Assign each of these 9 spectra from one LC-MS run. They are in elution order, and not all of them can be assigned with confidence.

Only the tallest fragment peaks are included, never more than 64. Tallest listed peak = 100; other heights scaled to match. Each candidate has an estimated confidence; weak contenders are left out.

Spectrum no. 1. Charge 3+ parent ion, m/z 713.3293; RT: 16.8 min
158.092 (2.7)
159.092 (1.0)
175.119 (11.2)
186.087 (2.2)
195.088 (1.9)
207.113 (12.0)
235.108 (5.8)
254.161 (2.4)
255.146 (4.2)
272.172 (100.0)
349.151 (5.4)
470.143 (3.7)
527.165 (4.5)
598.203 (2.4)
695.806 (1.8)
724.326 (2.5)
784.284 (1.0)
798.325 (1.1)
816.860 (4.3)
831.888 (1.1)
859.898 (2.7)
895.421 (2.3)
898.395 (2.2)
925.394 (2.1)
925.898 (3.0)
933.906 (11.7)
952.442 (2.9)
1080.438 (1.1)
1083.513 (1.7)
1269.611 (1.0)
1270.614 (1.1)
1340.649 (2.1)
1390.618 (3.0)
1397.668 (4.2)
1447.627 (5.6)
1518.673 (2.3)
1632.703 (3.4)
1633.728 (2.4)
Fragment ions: 272.172 [y2]; 175.119 [y1]; 255.146 [y2-NH3]; 158.092 [y1-NH3]; 254.161 [y2-H2O]; 186.087 [int(GQ)]; 831.888 [y16-H2O++]
Call: DATVAM[+15.9949]SPEAFAGQQAM[+15.9949]GAPR
Confidence: 55%
Other contenders: HPTWRHTTC[+57.0215]PSC[+57.0215]GGKAER (confidence 15%)
The fragments do not clearly separate these candidates.

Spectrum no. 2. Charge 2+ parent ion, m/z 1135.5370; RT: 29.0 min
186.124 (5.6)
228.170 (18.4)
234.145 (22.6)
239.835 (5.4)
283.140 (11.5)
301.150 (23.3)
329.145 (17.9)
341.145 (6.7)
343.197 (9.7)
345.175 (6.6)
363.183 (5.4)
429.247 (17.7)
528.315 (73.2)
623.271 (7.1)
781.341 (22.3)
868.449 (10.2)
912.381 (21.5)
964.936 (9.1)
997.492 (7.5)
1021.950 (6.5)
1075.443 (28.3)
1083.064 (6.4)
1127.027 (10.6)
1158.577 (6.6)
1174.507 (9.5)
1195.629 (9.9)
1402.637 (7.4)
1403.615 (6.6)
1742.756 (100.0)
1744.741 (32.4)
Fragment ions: 1742.756 [y15]; 528.315 [b5]; 1075.443 [y9]; 301.150 [int(KDG)]; 234.145 [y2]; 781.341 [y7]; 912.381 [y8]; 228.170 [b2]; 429.247 [int(KDGK)]; 1127.027 [prec-NH3++]; 868.449 [b8]; 1195.629 [b11]; 343.197 [b3]; 1174.507 [y10]; 997.492 [b9]; 623.271 [y5]; 341.145 [int(PQD)]; 345.175 [y3-H2O]; 1021.950 [y18++]; 186.124 [int(GK)]; 363.183 [y3]
Call: VKDGKPQDEVVYMSAMEESK
Confidence: 99%

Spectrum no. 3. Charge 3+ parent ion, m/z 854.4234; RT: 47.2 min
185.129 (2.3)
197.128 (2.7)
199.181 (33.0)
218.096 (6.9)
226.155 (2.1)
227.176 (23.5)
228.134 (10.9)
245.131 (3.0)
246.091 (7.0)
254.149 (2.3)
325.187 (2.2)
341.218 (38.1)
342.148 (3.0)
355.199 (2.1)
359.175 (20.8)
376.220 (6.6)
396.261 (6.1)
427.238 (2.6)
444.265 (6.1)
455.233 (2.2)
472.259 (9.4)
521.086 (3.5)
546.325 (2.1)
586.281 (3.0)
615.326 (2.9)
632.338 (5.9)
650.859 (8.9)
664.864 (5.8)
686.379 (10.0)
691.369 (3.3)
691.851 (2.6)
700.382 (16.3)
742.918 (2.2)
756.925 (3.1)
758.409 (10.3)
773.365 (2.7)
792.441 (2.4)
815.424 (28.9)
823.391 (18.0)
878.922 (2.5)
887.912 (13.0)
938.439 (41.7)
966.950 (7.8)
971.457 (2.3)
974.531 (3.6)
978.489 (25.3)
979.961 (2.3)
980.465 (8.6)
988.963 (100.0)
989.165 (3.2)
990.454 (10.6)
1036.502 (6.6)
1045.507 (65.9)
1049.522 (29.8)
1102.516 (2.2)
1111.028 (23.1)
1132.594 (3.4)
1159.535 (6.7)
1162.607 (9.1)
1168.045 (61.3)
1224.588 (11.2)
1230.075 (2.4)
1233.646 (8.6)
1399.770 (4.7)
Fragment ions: 988.963 [y16++]; 1045.507 [y17++]; 1168.045 [y19++]; 938.439 [y15++]; 341.218 [b3]; 199.181 [a2]; 227.176 [b2]; 1111.028 [y18++]; 359.175 [int(LNM)]; 823.391 [y13++]; 887.912 [y14++]; 1224.588 [y20++]; 228.134 [int(LN)]; 472.259 [b4]; 246.091 [int(NM)]; 218.096 [int(NM-CO)]; 1159.535 [y19-NH3++]; 1036.502 [y17-H2O++]; 444.265 [a4]; 632.338 [y5]; 245.131 [int(ML)]; 878.922 [y14-H2O++]; 979.961 [y16-H2O++]; 1102.516 [y18-NH3++]; 455.233 [b4-NH3]
Call: ILNMLTTETYTAYREETVQER
Confidence: 90%
Probable co-eluting peptide: LGDKGDKLFTGPVAIAYGPDAVSAAK, charge 3, m/z 854.46; its peaks: 376.220 [y4]; 546.325 [y6]; 586.281 [b6]; 758.409 [y8]; 815.424 [y9]; 974.531 [b9]; 978.489 [y10]; 1049.522 [y11]; 1132.594 [b11]; 1162.607 [y12]; 1233.646 [y13]

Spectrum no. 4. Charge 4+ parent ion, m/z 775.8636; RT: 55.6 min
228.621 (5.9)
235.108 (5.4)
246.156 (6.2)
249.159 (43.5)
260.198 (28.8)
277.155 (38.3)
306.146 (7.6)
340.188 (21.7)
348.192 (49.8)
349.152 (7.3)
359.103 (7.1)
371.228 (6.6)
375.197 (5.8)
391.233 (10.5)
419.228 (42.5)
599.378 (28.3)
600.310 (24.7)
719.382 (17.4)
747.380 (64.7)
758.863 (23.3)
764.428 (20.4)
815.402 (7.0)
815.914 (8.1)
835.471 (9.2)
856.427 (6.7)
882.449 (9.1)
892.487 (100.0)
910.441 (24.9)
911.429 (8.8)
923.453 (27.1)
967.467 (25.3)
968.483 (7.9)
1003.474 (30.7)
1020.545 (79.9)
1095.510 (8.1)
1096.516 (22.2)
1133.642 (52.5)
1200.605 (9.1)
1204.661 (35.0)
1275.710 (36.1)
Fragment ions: 747.380 [b7]; 1003.474 [y17++]; 260.198 [y2]; 599.378 [y5]; 923.453 [y16++]; 967.467 [b9]; 910.441 [b8]; 600.310 [b6]; 758.863 [y13++]; 340.188 [int(PIE)]; 719.382 [a7]; 882.449 [a8]; 1200.605 [y10]; 1095.510 [b10]; 349.152 [int(YGQ)]; 815.402 [y14++]; 371.228 [y3-H2O]
Call: ADRTGVFYGQC[+57.0215]SELC[+57.0215]GVDHAFMPIEIK
Confidence: 90%

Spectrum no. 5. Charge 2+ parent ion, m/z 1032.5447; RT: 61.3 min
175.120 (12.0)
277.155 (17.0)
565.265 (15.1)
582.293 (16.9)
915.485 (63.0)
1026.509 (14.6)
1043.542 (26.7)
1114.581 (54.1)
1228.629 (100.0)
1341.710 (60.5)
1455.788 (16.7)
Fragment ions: 1228.629 [y12]; 915.485 [y9]; 1341.710 [y13]; 1114.581 [y11]; 1043.542 [y10]; 277.155 [b2]; 1026.509 [y10-NH3]; 175.120 [y1]
Call: LYGEFLINAQGEDVVAGIR
Confidence: 90%

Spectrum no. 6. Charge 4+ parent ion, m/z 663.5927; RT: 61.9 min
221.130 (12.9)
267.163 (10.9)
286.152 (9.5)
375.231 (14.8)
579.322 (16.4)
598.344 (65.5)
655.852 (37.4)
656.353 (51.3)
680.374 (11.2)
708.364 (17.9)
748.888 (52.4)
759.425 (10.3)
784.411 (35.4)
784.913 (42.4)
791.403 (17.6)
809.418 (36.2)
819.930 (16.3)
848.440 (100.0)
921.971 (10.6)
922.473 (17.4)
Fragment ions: 848.440 [y15++]; 598.344 [y10++]; 748.888 [y12++]; 656.353 [y11++ isotope]; 784.913 [y13++ isotope]; 655.852 [y11++]; 809.418 [b7]; 784.411 [y13++]; 708.364 [b6]; 791.403 [b7-H2O]; 922.473 [y16++ isotope]; 579.322 [b5]; 819.930 [y14++]; 375.231 [y6++]; 680.374 [a6]; 921.971 [y16++]; 286.152 [b2]
Call: ERPPVETFGAAWDALFDRPIAHR
Confidence: 99%

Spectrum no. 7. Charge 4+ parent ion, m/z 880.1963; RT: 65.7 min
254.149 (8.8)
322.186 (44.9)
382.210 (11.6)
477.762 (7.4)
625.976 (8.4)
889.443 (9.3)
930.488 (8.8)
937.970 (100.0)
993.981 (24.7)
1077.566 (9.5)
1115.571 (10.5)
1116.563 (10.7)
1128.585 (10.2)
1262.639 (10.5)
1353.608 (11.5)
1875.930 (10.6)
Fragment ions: 937.970 [y16++]; 322.186 [y2]; 382.210 [int(PGVQ)]; 1353.608 [y11]; 1115.571 [b10]; 1262.639 [b11]; 1128.585 [y20++]; 889.443 [y15++]; 254.149 [int(PGV)]
Call: NAPEKLFVTDFPGVQPPTLITSDHEAIYDFR
Confidence: 60%

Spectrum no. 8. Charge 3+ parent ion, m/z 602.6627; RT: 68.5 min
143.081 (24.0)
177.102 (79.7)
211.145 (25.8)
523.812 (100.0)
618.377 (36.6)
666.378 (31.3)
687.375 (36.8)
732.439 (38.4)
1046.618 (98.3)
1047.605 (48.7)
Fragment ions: 523.812 [y9++]; 1046.618 [y9]; 618.377 [y5]; 666.378 [y12++]; 211.145 [int(LP)]; 143.081 [b2]
Call: AAGFQGDLPAFIAMLRK
Confidence: 90%

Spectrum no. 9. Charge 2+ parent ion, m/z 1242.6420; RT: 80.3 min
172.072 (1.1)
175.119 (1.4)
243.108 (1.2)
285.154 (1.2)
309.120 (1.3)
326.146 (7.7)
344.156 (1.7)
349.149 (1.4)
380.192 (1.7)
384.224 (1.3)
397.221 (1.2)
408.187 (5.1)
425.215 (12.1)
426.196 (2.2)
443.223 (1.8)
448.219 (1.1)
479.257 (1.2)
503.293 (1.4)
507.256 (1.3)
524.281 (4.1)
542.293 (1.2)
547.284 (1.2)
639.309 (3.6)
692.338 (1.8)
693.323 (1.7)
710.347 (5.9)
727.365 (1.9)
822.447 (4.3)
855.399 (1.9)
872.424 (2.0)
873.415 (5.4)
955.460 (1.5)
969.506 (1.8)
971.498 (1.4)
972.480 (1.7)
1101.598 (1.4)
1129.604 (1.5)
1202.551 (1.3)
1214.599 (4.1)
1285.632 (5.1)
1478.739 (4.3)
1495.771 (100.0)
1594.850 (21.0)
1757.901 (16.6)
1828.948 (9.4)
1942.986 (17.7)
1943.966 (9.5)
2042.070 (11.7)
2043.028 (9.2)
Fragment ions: 1495.771 [y13]; 1594.850 [y14]; 1942.986 [y17]; 1757.901 [y15]; 425.215 [b5-H2O]; 2042.070 [y18]; 1828.948 [y16]; 326.146 [b4-H2O]; 710.347 [b8-NH3]; 873.415 [b9-NH3]; 1285.632 [y11]; 1478.739 [y13-NH3]; 822.447 [y7]; 524.281 [b6-H2O]; 1214.599 [y10]; 639.309 [b7-NH3]; 426.196 [b5-NH3]; 872.424 [b9-H2O]; 727.365 [b8]; 443.223 [b5]; 969.506 [y8]; 344.156 [b4]; 972.480 [b10-NH3]; 971.498 [b10-H2O]; 175.119 [y1]; 503.293 [y4]; 349.149 [int(NAY)]; 384.224 [int(VVNA)]; 542.293 [b6]; 285.154 [int(VNA)]; 243.108 [b3]; 448.219 [int(VNAY)]; 172.072 [b2]
Call: GNATVVNAYVPLANMFGYVNTLR
Confidence: 99%

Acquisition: The sample was prepared from Caulobacter vibrioides. Protein digestion was performed with trypsin. Instrument: Q Exactive Plus; fragmentation: HCD.